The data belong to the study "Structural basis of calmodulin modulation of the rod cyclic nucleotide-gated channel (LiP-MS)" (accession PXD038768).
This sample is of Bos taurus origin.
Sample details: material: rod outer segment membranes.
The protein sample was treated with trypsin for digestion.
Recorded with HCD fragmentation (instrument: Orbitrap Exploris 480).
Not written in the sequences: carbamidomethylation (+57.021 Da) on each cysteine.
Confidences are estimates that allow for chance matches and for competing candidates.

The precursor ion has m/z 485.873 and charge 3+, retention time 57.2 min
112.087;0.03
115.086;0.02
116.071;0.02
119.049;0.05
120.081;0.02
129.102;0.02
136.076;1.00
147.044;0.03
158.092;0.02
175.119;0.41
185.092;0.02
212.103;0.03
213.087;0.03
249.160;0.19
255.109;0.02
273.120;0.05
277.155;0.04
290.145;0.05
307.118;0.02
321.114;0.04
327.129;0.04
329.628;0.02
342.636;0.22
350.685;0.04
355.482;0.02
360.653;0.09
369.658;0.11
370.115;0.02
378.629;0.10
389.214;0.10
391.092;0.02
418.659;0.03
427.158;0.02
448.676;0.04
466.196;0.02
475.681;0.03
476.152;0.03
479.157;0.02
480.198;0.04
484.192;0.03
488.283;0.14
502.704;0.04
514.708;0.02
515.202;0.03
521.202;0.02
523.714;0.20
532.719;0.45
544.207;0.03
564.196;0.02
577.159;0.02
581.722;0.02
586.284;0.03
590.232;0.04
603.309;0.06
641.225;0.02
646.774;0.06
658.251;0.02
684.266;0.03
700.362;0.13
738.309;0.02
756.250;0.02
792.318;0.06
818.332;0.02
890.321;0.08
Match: YLDPNDPDVVDR with a calcium ion in place of two protons (+37.947 Da) (unlocalised)
Probability: 90%
Alternative assignments: none
Protein match: Rod outer segment membrane protein 1 (ROM1, P52205)
Position in protein: 187-198
Species: Bos taurus
Precursor neutral mass: 1454.597 Da
Marked peaks: immonium R-NH3 112.087; immonium Y 136.076; y1-NH3 158.092; y1 175.119; int DP-CO 185.092; int PN 212.103; int DP 213.087; a2 249.160; y2-NH3 273.120; b2 277.155; y2 290.145; int DPN 327.129; y6^2 350.685; y9^3 355.482; y3 389.214; y7-NH3^2 418.659; y8-NH3^2 475.681; prec-NH3^3 480.198; y8^2 484.192; y4 488.283; y9-H2O^2 523.714; y9^2 532.719; int PND[Cation:Ca]PD 577.159; y10-NH3^2 581.722; y5-NH3 586.284; y10^2 590.232; y5 603.309; y11^2 646.774; y6 700.362; b6 756.250